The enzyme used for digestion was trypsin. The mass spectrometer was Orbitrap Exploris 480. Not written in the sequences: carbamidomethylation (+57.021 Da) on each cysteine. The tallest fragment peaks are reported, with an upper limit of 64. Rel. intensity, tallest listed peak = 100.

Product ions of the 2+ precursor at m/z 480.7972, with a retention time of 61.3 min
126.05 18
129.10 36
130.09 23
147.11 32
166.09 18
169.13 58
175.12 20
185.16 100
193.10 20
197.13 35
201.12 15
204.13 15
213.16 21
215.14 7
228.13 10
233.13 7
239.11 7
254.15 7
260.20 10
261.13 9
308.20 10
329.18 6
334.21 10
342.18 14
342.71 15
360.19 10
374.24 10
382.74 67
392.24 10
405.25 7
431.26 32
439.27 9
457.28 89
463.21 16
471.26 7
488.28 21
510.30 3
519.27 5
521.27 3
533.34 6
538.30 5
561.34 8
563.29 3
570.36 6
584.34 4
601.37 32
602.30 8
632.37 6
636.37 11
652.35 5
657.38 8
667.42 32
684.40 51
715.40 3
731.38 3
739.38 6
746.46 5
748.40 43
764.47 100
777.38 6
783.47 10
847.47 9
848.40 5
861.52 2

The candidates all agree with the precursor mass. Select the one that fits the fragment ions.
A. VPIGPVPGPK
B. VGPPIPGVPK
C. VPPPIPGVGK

Chosen: C (VPPPIPGVGK). The b and y ions that match come to 6 for A, 5 for B and 12 for C.

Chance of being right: 0.99
Annotation: 129.10 = y1-H2O | 130.09 = y1-NH3 | 147.11 = y1 | 169.13 = a2 | 197.13 = b2 | 204.13 = y2 | 254.15 = int(PGV) | 308.20 = int(PPI) | 334.21 = y7^2 | 382.74 = y8^2 | 405.25 = int(PPPI) | 431.26 = y9^2 | 457.28 = y5 | 561.34 = int(PPIPGV) | 570.36 = y6 | 601.37 = b6 | 667.42 = y7 | 764.47 = y8 | 861.52 = y9
Further peaks fit a co-eluting peptide: LVM(ox)LNNLK [z=2] - 213.16 = b2 | 260.20 = y2 | 360.19 = b3 | 374.24 = y3 | 488.28 = y4 | 748.40 = y6 | 847.47 = y7